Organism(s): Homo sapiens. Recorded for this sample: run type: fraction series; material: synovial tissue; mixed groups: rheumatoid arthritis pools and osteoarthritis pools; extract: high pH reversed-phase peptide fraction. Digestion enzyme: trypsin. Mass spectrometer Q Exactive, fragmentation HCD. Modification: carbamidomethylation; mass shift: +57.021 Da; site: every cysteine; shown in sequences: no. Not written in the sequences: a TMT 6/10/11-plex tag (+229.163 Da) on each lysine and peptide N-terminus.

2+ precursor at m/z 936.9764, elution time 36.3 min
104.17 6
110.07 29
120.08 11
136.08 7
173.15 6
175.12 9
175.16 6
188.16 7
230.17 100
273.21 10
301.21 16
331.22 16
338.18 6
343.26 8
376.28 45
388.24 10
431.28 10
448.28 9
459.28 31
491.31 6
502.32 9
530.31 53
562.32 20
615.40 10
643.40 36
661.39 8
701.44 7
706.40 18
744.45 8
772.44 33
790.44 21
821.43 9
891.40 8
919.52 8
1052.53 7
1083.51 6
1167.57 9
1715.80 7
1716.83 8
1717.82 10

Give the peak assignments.
376.28 -> y1 +K, 491.31 -> y2 +D, 706.40 -> y4 +SQ, 821.43 -> y5 +D, 1083.51 -> y7 +FD, 301.21 -> b1 +A, 448.28 -> b2 +F, 562.32 -> b3 +N, 661.39 -> b4 +V, 790.44 -> b5 +E, 1052.53 -> b7 +FD, 1167.57 -> b8 +D, 273.21 -> a1, 120.08 -> imm(F), 230.17 -> intact tag

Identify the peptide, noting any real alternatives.
AFNVEFDDSQDK
Chance of being right: 99%

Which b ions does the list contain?
b1, b2, b3, b4, b5, b7 and b8.

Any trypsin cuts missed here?
Zero.

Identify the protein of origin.
Carbonic anhydrase 2 (CA2, P00918), residues 65 to 76.